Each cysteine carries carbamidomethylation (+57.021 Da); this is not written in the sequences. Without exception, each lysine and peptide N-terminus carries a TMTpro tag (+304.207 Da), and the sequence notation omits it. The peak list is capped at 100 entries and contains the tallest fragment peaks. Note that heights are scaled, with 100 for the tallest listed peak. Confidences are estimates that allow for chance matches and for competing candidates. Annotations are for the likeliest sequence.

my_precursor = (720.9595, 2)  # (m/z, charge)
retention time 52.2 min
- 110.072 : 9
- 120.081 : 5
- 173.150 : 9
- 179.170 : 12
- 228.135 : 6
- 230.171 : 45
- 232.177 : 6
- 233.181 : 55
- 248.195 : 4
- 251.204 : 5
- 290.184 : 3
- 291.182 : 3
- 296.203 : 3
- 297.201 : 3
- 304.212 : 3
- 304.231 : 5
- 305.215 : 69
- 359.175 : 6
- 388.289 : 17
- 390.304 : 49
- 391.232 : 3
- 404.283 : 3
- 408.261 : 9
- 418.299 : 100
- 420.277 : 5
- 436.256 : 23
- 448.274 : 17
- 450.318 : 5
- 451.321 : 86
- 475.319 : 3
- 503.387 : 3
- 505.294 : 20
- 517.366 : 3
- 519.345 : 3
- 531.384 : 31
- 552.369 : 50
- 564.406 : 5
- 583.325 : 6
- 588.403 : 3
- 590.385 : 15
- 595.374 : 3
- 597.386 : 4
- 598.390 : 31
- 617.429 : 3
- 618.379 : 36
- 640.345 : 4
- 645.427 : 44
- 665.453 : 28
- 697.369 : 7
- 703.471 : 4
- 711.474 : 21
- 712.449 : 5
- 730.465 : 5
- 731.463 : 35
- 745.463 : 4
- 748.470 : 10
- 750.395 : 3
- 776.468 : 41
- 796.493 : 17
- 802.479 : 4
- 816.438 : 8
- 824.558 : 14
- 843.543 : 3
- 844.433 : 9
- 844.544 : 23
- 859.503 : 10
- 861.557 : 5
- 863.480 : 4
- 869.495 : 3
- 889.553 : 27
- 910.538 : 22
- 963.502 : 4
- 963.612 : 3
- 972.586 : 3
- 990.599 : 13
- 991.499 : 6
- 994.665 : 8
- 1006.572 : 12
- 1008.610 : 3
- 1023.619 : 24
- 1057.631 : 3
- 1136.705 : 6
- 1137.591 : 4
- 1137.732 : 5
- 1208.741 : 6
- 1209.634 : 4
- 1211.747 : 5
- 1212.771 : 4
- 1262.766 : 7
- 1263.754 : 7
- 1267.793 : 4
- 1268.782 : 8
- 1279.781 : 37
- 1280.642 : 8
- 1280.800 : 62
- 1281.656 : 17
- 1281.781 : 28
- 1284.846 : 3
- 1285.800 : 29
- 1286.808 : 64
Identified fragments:
  305.215 whole tag
  359.175 int(LNM)
  390.304 a1
  418.299 b1
  451.321 y1
  503.387 a2
  531.384 b2
  552.369 y2
  617.429 a3
  645.427 b3
  665.453 y3
  712.449 parent-NH3^2
  748.470 a4
  776.468 b4
  796.493 y4
  861.557 a5
  889.553 b5
  910.538 y5
  972.586 b6-H2O
  990.599 b6
  1023.619 y6
Matches:
1. ILNMLTK [99%]
PTMs: only the fixed ones
Formula: C53[13C]14H119N11[15N]4O16S
Calculated monoisotopic mass: 1439.9031 Da
Precursor error: +0.9 ppm
Explained intensity: 42%
Cleavages seen: 6 of 6
Protein match: Transcription initiation factor TFIID subunit 2 (TAF2, Q6P1X5)
Residues: 926-932
Taxon: Homo sapiens
Measured neutral mass: 1439.904 Da

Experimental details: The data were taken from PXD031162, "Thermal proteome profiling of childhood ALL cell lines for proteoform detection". The sample was obtained from Homo sapiens. Conditions of this sample: material: cells; health: childhood B cell precursor acute lymphoblastic leukemia; extract: soluble protein after heat treatment; fraction: 56. Cleaved with trypsin. Instrument = Q Exactive HF; fragmentation = HCD.